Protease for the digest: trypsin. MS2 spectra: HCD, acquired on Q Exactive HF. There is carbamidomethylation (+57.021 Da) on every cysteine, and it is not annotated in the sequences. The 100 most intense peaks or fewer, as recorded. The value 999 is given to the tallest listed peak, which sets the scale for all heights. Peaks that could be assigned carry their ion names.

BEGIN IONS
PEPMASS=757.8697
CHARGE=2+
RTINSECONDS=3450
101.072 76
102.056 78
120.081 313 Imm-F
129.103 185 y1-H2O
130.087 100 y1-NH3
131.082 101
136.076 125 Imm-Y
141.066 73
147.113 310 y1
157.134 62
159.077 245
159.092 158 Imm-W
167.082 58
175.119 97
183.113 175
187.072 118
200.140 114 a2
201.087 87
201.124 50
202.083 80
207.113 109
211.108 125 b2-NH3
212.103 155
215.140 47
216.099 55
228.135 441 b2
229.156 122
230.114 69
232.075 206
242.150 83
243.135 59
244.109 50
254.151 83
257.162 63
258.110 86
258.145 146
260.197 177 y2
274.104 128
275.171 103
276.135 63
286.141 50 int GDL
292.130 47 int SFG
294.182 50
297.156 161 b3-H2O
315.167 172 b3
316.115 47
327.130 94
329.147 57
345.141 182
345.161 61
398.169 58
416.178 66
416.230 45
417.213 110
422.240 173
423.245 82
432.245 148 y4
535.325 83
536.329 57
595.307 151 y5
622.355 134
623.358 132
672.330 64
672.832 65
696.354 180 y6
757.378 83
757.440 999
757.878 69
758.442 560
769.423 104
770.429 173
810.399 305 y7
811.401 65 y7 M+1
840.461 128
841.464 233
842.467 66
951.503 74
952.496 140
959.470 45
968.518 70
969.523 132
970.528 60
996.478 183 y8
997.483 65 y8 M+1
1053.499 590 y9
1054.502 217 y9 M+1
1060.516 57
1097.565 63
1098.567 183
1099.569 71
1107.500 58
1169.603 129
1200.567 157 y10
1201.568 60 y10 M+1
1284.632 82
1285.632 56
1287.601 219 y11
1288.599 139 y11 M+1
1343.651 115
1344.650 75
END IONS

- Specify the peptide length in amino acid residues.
  It contains 13 residues.

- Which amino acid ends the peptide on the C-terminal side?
  Lysine (K)

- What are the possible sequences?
  LNSFGWNTYGDLK - confident

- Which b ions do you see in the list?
  b2 and b3.

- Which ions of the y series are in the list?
  y1, y2, y4, y5, y6, y7, y8, y9, y10 and y11.